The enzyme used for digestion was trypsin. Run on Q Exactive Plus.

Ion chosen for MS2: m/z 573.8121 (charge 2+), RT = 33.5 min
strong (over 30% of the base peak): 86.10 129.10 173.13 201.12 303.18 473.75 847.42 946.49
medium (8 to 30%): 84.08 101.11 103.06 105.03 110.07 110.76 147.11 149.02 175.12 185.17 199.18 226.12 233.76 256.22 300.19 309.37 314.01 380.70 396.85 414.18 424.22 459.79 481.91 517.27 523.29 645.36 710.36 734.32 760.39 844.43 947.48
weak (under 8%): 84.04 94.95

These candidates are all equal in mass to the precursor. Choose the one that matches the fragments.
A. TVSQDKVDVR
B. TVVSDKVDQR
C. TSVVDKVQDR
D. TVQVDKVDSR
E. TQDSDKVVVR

Answer: B
Looking at matched b and y ions, we get 5 for A, 14 for B, 6 for C, 5 for D and 2 for E.

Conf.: 99%
Ion assignments: {"173.13": "a2", "303.18": "y2", "201.12": "b2", "946.49": "y8", "847.42": "y7", "473.75": "y8^2", "84.08": "imm(K-NH3)", "175.12": "y1", "760.39": "y6", "300.19": "b3", "844.43": "b8", "645.36": "y5", "424.22": "y7^2", "523.29": "y9^2", "101.11": "imm(K)", "517.27": "y4", "380.70": "y6^2", "84.04": "imm(Q-NH3)"}